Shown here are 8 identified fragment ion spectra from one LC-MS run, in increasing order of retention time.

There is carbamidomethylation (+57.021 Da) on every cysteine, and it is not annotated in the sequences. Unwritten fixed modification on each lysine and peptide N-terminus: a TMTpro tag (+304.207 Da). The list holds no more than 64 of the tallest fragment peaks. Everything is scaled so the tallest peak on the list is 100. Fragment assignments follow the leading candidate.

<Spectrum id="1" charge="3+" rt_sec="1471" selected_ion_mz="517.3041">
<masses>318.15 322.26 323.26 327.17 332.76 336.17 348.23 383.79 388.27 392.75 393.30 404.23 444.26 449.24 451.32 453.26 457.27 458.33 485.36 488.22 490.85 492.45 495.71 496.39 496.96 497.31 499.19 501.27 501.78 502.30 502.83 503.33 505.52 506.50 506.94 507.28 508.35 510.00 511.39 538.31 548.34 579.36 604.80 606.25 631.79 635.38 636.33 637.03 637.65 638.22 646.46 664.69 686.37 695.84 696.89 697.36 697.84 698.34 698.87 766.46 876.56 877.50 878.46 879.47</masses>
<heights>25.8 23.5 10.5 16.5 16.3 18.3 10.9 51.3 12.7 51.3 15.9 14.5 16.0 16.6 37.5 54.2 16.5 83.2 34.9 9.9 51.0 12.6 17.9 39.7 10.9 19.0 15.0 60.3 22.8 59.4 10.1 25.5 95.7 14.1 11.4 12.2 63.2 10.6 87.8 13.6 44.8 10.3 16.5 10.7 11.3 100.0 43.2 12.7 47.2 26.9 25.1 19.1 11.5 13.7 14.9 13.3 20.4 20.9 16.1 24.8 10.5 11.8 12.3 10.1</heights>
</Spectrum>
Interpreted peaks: 451.32 [y1 +K]; 538.31 [y2 +S]; 635.38 [y3 +P]; 766.46 [y4 +M]; 383.79 [y4²⁺]; 490.85 [y6²⁺ +TI]; 392.75 [b4²⁺]; 458.33 [b5²⁺ +M]; 506.94 [b6²⁺ +P]; 511.39 [p-H2O³⁺]; 636.33 [y3 M+1]
Candidate: QHTIMPSK
Confidence: 99%
Monoisotopic mass: 1548.8943 Da | Mass error: -2.5 ppm

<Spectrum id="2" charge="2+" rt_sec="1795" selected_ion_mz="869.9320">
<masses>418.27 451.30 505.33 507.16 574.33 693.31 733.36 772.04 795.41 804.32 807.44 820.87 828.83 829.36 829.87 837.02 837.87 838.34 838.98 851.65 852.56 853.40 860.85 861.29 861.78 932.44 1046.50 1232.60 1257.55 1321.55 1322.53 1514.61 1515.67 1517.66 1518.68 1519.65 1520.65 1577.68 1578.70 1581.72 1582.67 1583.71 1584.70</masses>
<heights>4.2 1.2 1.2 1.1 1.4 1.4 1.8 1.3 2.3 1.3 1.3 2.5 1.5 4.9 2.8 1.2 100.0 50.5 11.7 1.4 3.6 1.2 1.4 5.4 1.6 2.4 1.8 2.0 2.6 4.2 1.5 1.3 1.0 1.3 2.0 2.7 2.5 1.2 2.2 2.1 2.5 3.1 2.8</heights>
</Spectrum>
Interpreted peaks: 507.16 [y4]; 693.31 [y5 +W]; 1321.55 [y11]; 418.27 [b1 +L]; 505.33 [b2 +S]; 733.36 [b4 +NN]; 932.44 [b6 +AQ]; 1046.50 [b7 +N]; 1232.60 [b8 +W]; 1322.53 [y11 M+1]
Candidate: LSNNAQNWGM(ox)QR
Confidence: 90%
Monoisotopic mass: 1737.8541 Da | Mass error: -2.7 ppm

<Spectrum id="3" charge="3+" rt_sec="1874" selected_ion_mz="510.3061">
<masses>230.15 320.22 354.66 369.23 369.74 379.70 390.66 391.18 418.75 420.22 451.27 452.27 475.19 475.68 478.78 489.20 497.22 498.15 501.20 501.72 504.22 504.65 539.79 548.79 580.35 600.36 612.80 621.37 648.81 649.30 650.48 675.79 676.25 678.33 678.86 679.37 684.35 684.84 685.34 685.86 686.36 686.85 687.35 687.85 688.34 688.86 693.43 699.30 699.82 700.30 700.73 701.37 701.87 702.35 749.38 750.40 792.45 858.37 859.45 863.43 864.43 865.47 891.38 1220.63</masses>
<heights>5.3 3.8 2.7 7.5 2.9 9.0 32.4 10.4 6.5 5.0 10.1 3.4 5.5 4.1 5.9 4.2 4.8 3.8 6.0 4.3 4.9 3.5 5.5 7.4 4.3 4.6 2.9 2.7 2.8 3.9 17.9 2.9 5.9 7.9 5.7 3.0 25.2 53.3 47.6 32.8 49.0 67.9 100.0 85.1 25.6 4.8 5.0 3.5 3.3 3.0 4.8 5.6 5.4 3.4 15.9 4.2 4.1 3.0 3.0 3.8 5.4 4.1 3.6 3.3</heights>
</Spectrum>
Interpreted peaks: 451.27 [y1 +K]; 621.37 [y3 +LG]; 678.33 [y4 +G]; 749.38 [y5 +A]; 864.43 [y6 +D]; 390.66 [b4²⁺]; 580.35 [a2]; 750.40 [y5 M+1]
Candidate: FRGDAGLGK
Confidence: 90%
Monoisotopic mass: 1527.9019 Da | Mass error: -3.5 ppm

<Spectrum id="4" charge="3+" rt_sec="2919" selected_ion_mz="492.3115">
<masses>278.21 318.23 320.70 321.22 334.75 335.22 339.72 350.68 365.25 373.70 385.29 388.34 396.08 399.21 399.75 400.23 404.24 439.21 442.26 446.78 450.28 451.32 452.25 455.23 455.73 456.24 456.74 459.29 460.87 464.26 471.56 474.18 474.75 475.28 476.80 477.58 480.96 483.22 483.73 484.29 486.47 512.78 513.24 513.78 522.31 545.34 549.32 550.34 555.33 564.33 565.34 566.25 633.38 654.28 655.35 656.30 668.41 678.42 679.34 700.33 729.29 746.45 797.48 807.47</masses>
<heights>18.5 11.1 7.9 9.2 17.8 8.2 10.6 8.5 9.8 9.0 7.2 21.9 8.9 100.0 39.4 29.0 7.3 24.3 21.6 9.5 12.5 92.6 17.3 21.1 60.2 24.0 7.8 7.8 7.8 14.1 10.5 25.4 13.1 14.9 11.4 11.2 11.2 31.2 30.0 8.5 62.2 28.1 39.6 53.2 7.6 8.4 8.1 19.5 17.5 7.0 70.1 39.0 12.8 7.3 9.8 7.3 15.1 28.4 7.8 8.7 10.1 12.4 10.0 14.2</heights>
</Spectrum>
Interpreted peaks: 451.32 [y1 +K]; 565.34 [y2 +N]; 678.42 [y3 +L]; 807.47 [y4 +E]; 404.24 [y4²⁺]; 460.87 [y5²⁺ +L]; 442.26 [b1 +H]; 555.33 [b2 +L]; 278.21 [b2²⁺]; 668.41 [b3 +L]; 334.75 [b3²⁺]; 797.48 [b4 +E]; 399.21 [b4²⁺]; 455.73 [b5²⁺ +L]; 513.24 [b6²⁺ +N]; 486.47 [p-H2O³⁺]; 452.25 [y1 M+1]; 679.34 [y3 M+1]
Candidate: HLLELNK
Confidence: 99%
Monoisotopic mass: 1473.9164 Da | Mass error: -2.6 ppm

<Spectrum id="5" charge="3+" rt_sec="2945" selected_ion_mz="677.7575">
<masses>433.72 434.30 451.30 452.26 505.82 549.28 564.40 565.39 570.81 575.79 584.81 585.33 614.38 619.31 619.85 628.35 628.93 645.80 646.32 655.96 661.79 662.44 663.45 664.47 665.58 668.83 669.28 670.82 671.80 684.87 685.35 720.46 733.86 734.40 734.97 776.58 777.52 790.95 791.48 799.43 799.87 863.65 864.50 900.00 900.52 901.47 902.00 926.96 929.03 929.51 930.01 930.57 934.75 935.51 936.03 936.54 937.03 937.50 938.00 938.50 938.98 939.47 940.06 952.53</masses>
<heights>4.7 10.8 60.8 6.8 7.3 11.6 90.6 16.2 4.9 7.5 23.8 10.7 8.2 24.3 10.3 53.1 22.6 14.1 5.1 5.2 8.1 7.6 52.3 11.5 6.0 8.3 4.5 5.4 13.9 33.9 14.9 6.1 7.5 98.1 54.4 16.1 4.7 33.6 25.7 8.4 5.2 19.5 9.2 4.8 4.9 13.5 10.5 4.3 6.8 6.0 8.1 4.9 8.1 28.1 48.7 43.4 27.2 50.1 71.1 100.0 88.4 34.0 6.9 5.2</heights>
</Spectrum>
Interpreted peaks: 451.30 [y1 +K]; 564.40 [y2 +L]; 663.45 [y3 +V]; 776.58 [y4 +L]; 863.65 [y5 +S]; 934.75 [y6 +A]; 799.43 [y10²⁺]; 505.82 [b4²⁺]; 549.28 [b5²⁺ +S]; 584.81 [b6²⁺ +A]; 628.35 [b7²⁺ +S]; 684.87 [b8²⁺ +L]; 734.40 [b9²⁺ +V]; 790.95 [b10²⁺ +L]; 619.31 [b7-H2O²⁺]; 671.80 [p-H2O³⁺]; 452.26 [y1 M+1]; 565.39 [y2 M+1]; 664.47 [y3 M+1]; 777.52 [y4 M+1]; 864.50 [y5 M+1]
Candidate: EKGSSASLVLK
Confidence: 99%
Monoisotopic mass: 2030.2557 Da | Mass error: -2.5 ppm

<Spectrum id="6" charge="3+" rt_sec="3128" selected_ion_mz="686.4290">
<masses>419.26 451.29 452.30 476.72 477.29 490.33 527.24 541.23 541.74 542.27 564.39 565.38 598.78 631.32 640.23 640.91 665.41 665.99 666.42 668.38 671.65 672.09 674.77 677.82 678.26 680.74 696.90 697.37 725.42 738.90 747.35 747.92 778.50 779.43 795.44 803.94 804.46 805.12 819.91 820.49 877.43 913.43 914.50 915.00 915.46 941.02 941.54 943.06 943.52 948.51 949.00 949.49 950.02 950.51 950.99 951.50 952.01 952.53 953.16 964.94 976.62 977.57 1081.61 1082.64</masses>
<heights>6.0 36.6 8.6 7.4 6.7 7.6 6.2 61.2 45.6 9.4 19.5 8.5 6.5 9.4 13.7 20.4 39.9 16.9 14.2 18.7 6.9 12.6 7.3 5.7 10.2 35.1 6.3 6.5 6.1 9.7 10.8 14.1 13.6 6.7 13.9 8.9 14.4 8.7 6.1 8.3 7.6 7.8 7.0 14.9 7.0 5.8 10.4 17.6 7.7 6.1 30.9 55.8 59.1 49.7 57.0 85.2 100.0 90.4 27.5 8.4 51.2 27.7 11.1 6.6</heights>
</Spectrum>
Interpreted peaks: 451.29 [y1 +K]; 564.39 [y2 +L]; 665.41 [y3 +T]; 778.50 [y4 +L]; 976.62 [y6 +PT]; 820.49 [y9²⁺ +TKE]; 419.26 [b1 +N]; 952.53 [b3 +TK]; 1081.61 [b4 +E]; 640.23 [b6²⁺ +PT]; 696.90 [b7²⁺ +L]; 747.92 [b8²⁺ +T]; 804.46 [b9²⁺ +L]; 631.32 [b6-H2O²⁺]; 680.74 [p-H2O³⁺]; 452.30 [y1 M+1]; 565.38 [y2 M+1]; 779.43 [y4 M+1]; 977.57 [y6 M+1]; 1082.64 [b4 M+1]
Candidate: NTKEPTLTLK
Confidence: 99%
Monoisotopic mass: 2056.2714 Da | Mass error: -3.0 ppm

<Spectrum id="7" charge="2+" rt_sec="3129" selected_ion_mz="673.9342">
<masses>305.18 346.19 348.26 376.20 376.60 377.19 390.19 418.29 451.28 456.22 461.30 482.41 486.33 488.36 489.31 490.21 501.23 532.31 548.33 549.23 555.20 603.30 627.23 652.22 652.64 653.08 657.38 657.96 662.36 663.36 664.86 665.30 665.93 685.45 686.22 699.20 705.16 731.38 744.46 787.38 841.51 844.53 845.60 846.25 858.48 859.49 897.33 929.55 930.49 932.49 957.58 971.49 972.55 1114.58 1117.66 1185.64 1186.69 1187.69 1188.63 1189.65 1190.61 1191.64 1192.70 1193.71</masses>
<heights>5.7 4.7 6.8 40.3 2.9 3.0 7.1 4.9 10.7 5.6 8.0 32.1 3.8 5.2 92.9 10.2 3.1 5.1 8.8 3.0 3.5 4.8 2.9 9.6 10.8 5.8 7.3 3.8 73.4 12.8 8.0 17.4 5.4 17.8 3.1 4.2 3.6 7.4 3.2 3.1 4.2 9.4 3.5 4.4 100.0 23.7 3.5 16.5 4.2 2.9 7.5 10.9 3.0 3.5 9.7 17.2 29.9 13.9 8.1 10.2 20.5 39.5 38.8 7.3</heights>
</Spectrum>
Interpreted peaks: 451.28 [y1 +K]; 662.36 [y3 +PN]; 858.48 [y5 +PV]; 971.49 [y6 +I]; 486.33 [y6²⁺]; 376.20 [b1 +A]; 489.31 [b2 +I]; 685.45 [b4 +PV]; 548.33 [y2-NH3]; 744.46 [y4-NH3]; 841.51 [y5-NH3]; 348.26 [a1]; 461.30 [a2]; 657.38 [a4]; 664.86 [p-H2O²⁺]; 490.21 [b2 M+1]; 549.23 [y2-NH3 M+1]; 663.36 [y3 M+1]; 859.49 [y5 M+1]; 972.55 [y6 M+1]
Candidate: AIPVPNK
Confidence: 85%
Monoisotopic mass: 1345.8579 Da | Mass error: -3.0 ppm

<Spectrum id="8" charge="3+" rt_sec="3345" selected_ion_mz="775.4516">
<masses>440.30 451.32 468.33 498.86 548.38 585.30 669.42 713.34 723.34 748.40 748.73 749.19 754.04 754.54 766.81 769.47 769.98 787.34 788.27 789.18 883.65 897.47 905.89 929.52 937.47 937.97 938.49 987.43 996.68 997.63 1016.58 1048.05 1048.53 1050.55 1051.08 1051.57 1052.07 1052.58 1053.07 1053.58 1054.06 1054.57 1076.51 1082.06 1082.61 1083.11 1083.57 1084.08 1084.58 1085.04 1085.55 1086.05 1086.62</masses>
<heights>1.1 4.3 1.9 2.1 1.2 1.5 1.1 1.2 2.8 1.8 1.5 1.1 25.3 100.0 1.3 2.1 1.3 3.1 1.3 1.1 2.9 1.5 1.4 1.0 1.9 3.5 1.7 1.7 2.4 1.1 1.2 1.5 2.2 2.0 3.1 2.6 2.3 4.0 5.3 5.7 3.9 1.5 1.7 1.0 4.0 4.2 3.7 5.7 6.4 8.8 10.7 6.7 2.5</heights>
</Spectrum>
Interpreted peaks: 451.32 [y1 +K]; 883.65 [y2 +K]; 996.68 [y3 +L]; 498.86 [y3²⁺]; 787.34 [b4]; 788.27 [b4 M+1]; 997.63 [y3 M+1]
Candidate: YM(ox)GDLSGGQVLKK
Confidence: 90%
Monoisotopic mass: 2323.3391 Da | Mass error: -2.7 ppm

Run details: In terms of species, the sample is from Homo sapiens. Sample conditions: strain: Ramos; material: cells; extract: streptavidin enrichment of probe-labelled proteins (protein-directed ABPP); method: TMT multiplex, MS3, Orbitrap; multiplexed conditions: DMSO or competitors FWG-1A, FWG-1B, FWG-2A, FWG-2B (50 µM, 3 h) followed by alkyne probes FWG-3A, FWG-3B, FWG-4A, FWG-4B (10 µM, 1 h); fraction: 09. Digestion protease: trypsin. Fragmentation technique: CID. Low-resolution MS/MS; allow 0.5 m/z on fragment masses.